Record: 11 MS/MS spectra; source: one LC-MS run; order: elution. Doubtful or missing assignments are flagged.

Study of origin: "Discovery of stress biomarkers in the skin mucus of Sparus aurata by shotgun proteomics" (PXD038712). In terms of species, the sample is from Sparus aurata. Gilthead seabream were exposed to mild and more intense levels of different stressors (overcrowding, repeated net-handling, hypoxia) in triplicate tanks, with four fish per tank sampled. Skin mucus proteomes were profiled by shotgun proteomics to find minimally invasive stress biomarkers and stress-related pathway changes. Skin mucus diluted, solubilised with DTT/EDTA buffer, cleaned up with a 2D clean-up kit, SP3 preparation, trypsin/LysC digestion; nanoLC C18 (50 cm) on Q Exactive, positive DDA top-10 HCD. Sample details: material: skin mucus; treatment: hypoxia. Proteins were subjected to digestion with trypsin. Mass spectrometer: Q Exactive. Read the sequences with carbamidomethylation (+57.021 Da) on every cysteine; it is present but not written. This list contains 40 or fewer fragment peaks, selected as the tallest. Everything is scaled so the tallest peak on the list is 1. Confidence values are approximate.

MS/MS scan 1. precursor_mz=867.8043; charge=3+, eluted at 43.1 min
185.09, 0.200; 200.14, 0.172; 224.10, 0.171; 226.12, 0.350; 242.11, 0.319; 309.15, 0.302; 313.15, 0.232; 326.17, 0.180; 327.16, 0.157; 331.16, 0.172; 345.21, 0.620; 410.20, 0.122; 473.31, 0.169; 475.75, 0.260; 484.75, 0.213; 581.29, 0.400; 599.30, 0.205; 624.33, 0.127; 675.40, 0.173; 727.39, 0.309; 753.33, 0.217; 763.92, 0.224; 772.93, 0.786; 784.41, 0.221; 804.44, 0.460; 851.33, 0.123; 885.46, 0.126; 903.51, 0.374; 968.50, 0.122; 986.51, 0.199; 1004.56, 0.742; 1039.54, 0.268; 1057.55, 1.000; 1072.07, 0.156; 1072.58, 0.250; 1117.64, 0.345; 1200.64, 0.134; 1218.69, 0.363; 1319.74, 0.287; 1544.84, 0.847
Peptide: GTTAKPVETTAPGATTLTVETTKPTK - moderate, 75%
Neutral mass: 2600.391 Da
Matched peaks: {"345.21": "y3", "473.31": "y4", "675.40": "y6", "804.44": "y7", "903.51": "y8", "1004.56": "y9", "1117.64": "y10", "1218.69": "y11", "1319.74": "y12", "1544.84": "y15", "772.93": "y15++", "1072.07": "y21++", "331.16": "b4", "784.41": "b8", "885.46": "b9", "986.51": "b10", "1057.55": "b11", "763.92": "y15-H2O++", "242.11": "b3-H2O", "313.15": "b4-H2O", "968.50": "b10-H2O", "484.75": "b10-H2O++", "1039.54": "b11-H2O", "200.14": "int(AK)", "226.12": "int(APG)", "326.17": "int(PVE)", "327.16": "int(TAPG)", "599.30": "int(PVETTA)", "1072.58": "y21++ M+1"}

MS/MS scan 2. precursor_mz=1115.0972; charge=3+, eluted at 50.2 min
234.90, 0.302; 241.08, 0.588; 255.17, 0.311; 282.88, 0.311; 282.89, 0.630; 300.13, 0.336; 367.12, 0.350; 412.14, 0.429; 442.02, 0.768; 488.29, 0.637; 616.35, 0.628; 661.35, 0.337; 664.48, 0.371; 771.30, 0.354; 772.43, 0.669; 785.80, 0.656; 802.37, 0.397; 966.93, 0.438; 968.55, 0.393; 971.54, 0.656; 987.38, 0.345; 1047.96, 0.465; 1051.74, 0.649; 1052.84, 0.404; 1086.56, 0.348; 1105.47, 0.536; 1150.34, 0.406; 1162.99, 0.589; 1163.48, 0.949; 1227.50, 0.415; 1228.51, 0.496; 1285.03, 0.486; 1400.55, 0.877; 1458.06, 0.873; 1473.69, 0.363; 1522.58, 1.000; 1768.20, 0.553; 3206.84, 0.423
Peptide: GNQEDDDDEDDYAEEEEEEDQAGVQGQKR at M+1 - moderate, 80% / GN(+0.98)QEDDDDEDDYAEEEEEEDQAGVQGQKR - very weak, 10%
Neutral mass: 3342.270 Da (M+1 peak)
Matched peaks (best match): {"488.29": "y4", "616.35": "y5", "772.43": "y7", "971.54": "y9", "1086.56": "y10", "1473.69": "y13", "1047.96": "y18++", "1105.47": "y19++", "1162.99": "y20++", "1227.50": "y21++", "1285.03": "y22++", "300.13": "b3", "412.14": "b4-NH3", "1163.48": "y20++ M+1"}

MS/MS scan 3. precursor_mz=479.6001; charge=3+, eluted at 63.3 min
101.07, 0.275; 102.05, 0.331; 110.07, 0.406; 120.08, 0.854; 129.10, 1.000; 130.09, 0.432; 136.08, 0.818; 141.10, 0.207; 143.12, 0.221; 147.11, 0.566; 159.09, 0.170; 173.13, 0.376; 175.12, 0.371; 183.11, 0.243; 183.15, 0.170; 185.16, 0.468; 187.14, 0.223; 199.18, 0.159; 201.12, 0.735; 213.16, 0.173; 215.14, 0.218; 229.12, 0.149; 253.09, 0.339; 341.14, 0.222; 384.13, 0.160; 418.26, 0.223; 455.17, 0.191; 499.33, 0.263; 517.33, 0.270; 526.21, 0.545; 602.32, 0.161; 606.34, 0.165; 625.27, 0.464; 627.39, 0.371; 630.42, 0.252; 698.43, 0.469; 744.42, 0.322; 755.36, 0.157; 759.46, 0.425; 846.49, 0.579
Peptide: DHMAAVLAQVRPK at M+1 - very strong, 99%
Intensity explained: 39%; Neutral mass: 1435.778 Da (M+1 peak)
Matched peaks: {"147.11": "y1", "499.33": "y4", "627.39": "y5", "698.43": "y6", "253.09": "b2", "384.13": "b3", "455.17": "b4", "526.21": "b5", "625.27": "b6", "129.10": "y1-H2O", "130.09": "y1-NH3", "101.07": "Q immonium", "110.07": "H immonium"}

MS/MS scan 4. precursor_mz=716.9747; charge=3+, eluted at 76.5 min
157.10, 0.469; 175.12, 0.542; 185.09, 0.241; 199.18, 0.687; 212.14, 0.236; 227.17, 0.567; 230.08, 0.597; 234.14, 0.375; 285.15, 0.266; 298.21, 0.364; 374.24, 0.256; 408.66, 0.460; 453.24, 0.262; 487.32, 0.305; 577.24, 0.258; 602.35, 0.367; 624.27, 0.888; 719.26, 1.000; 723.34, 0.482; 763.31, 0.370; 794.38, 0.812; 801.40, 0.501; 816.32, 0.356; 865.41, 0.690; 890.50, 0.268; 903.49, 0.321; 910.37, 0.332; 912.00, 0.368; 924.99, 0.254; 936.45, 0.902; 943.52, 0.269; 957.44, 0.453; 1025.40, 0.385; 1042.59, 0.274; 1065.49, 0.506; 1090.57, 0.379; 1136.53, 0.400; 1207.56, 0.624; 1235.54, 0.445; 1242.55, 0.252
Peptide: KNDMDDPPPIDFGEGEEDK at M+1 - strong, 90%
Intensity explained: 20%; Neutral mass: 2147.902 Da (M+1 peak)
Matched peaks: {"577.24": "y5", "763.31": "y7", "910.37": "y8", "1025.40": "y9", "1235.54": "y11", "719.26": "b6", "816.32": "b7", "408.66": "b7++"}

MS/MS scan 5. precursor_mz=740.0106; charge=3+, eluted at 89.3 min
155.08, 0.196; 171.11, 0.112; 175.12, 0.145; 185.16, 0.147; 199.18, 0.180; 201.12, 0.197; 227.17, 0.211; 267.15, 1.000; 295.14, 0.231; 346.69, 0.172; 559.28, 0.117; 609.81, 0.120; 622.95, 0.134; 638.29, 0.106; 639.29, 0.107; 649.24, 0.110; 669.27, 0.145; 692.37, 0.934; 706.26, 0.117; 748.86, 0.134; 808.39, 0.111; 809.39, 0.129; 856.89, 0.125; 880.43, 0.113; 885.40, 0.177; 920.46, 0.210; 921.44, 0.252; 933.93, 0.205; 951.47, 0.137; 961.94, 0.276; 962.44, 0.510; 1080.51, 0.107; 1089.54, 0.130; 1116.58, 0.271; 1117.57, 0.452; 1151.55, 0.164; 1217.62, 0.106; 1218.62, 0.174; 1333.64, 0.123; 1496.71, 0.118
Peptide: FFGPGSEYDTPVNN(+0.98)PYREK - moderate, 80% / FFGPGSEYDTPVN(+0.98)NPYREK - very weak, 15%
Neutral mass: 2217.010 Da
Matched peaks (best match): {"692.37": "y5", "346.69": "y5++", "921.44": "y7", "1117.57": "y9", "559.28": "y9++", "1218.62": "y10", "609.81": "y10++", "1333.64": "y11", "1496.71": "y12", "748.86": "y12++", "856.89": "y14++", "885.40": "y15++", "933.93": "y16++", "622.95": "y16+++", "962.44": "y17++", "295.14": "b2", "267.15": "a2", "155.08": "int(GP)", "649.24": "int(PGSEYD)"}

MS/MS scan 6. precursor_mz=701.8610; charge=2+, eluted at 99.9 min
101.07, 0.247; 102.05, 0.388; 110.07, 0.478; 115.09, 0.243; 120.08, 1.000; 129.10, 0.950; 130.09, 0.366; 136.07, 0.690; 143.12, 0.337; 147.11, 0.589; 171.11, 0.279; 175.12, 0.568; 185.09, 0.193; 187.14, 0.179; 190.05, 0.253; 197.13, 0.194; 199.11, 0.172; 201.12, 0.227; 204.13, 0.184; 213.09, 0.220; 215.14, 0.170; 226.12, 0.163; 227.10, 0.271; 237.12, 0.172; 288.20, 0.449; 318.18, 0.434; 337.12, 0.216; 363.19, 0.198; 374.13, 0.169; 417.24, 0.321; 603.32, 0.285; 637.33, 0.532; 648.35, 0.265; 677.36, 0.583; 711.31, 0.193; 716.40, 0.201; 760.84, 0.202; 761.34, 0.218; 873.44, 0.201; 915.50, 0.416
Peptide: SDNGLAQLWVNGK at M+1 - very strong, 99%
Intensity explained: 31%; Neutral mass: 1401.707 Da (M+1 peak)
Matched peaks: {"147.11": "y1", "204.13": "y2", "318.18": "y3", "417.24": "y4", "603.32": "y5", "716.40": "y6", "915.50": "y8", "374.13": "b4", "129.10": "y1-H2O", "130.09": "y1-NH3", "101.07": "Q immonium"}

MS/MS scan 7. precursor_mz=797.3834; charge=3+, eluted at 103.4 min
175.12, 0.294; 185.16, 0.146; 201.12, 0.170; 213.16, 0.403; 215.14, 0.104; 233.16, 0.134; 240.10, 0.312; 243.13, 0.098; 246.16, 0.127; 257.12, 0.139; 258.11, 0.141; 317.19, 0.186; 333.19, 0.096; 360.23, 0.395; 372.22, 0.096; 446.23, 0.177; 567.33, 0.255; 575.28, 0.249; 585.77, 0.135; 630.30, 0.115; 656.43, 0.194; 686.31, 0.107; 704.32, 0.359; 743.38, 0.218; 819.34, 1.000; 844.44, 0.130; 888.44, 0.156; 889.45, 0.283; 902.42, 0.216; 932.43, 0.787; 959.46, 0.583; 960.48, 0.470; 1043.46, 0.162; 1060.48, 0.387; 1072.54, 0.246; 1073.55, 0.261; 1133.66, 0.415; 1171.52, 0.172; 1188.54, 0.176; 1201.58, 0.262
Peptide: KMQQNITDLEQQLDEEEAAR at M+1 - very strong, 99%
Intensity explained: 67%; Neutral mass: 2389.128 Da (M+1 peak)
Matched peaks: {"175.12": "y1", "246.16": "y2", "317.19": "y3", "446.23": "y4", "575.28": "y5", "704.32": "y6", "819.34": "y7", "932.43": "y8", "1060.48": "y9", "1188.54": "y10", "630.30": "b5", "743.38": "b6", "844.44": "b7", "959.46": "b8", "1072.54": "b9", "1201.58": "b10", "686.31": "y6-H2O", "1043.46": "y9-NH3", "1171.52": "y10-NH3", "585.77": "y10-H2O++", "215.14": "int(IT)", "240.10": "int(EQ-H2O)", "243.13": "int(LE)", "257.12": "int(QQ)", "258.11": "int(EQ)", "1073.55": "b9 M+1"}

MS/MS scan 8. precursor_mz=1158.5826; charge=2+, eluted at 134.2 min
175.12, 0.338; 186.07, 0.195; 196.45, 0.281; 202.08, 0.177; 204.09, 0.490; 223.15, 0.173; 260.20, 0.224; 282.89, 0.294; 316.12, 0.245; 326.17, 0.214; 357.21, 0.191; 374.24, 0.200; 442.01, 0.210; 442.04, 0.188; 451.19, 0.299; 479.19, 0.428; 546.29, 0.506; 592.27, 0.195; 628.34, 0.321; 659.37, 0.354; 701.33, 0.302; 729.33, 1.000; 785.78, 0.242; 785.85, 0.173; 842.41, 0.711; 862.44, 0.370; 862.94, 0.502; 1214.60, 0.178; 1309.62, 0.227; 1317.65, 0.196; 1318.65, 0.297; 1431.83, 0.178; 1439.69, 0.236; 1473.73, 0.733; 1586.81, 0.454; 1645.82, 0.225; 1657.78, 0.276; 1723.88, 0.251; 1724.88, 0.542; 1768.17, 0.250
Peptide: SNNYIHIGVDTAELELGDNLK at M+1 - very strong, 99%
Intensity explained: 64%; Neutral mass: 2315.151 Da (M+1 peak)
Matched peaks: {"260.20": "y2", "374.24": "y3", "546.29": "y5", "659.37": "y6", "1317.65": "y12", "1473.73": "y14", "1586.81": "y15", "1723.88": "y16", "862.44": "y16++", "202.08": "b2", "316.12": "b3", "479.19": "b4", "592.27": "b5", "729.33": "b6", "842.41": "b7", "357.21": "y3-NH3", "451.19": "a4", "701.33": "a6", "862.94": "y16++ M+1", "1318.65": "y12 M+1", "1724.88": "y16 M+1"}

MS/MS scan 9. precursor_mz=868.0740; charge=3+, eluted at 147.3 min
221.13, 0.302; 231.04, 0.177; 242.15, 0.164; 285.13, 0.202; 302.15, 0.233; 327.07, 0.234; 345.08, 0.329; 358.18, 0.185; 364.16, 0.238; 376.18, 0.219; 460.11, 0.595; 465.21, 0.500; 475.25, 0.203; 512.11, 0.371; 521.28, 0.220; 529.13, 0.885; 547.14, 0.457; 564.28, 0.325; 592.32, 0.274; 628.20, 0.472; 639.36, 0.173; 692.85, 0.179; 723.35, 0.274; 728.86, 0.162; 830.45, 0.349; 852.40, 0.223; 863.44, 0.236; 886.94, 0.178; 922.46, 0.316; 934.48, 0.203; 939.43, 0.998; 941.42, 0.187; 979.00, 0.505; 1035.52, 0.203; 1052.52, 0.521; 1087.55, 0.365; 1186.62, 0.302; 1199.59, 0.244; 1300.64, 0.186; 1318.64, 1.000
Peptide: CSN(-17.03)DSVLAAVFHPMDANLIVTCGK - very weak, 35%
Neutral mass: 2601.200 Da
Matched peaks: {"364.16": "y3", "465.21": "y4", "564.28": "y5", "1318.64": "y12", "886.94": "y16++", "922.46": "y17++", "979.00": "y18++", "345.08": "b3", "460.11": "b4", "547.14": "b5", "1300.64": "y12-H2O", "327.07": "b3-H2O", "529.13": "b5-H2O", "628.20": "b6-H2O", "242.15": "int(AAV)", "285.13": "int(FH)"}

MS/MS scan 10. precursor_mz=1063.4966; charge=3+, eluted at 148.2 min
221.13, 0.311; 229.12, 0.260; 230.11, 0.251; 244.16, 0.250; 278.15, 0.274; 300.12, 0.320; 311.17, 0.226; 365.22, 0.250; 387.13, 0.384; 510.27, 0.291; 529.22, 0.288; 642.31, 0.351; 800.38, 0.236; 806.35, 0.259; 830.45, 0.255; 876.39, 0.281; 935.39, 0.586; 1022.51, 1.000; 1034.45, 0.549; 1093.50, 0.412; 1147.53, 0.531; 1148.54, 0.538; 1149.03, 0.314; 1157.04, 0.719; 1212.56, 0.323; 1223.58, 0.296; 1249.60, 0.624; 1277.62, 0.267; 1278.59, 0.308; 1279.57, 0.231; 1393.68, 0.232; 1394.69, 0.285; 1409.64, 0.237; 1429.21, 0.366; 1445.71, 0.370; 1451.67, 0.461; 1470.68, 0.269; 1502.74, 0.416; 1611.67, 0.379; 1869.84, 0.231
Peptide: FTPSDTQLSAVDSLIDSMMLVEEDDDGKK at M+2 - strong, 85%
Intensity explained: 34%; Neutral mass: 3187.468 Da (M+2 peak)
Matched peaks: {"806.35": "y7", "935.39": "y8", "1034.45": "y9", "1147.53": "y10", "1278.59": "y11", "1409.64": "y12", "1611.67": "y14", "1149.03": "y21++", "221.13": "a2", "300.12": "int(PSD)", "529.22": "int(PSDTQ)", "642.31": "int(PSDTQL)", "1148.54": "y10 M+1"}

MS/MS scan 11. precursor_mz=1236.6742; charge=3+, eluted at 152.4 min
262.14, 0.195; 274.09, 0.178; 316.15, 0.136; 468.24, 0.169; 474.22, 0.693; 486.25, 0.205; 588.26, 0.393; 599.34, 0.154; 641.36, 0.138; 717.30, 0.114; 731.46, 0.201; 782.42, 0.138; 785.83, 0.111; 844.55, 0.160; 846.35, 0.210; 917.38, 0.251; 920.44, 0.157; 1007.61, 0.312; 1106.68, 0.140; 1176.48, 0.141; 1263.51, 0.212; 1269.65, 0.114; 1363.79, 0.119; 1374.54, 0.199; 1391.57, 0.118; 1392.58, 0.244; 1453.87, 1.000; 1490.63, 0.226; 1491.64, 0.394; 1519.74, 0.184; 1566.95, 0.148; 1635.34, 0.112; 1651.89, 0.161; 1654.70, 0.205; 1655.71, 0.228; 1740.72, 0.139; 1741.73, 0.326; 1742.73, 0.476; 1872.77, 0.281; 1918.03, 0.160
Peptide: LLRLGGGMPGLGQGPPTDAPAVDTAEQVYISSLALLK at M+2 - weak, 60%
Neutral mass: 3707.001 Da (M+2 peak)
Matched peaks: {"731.46": "y7", "844.55": "y8", "1007.61": "y9", "1106.68": "y10", "1363.79": "y12", "1918.03": "y18"}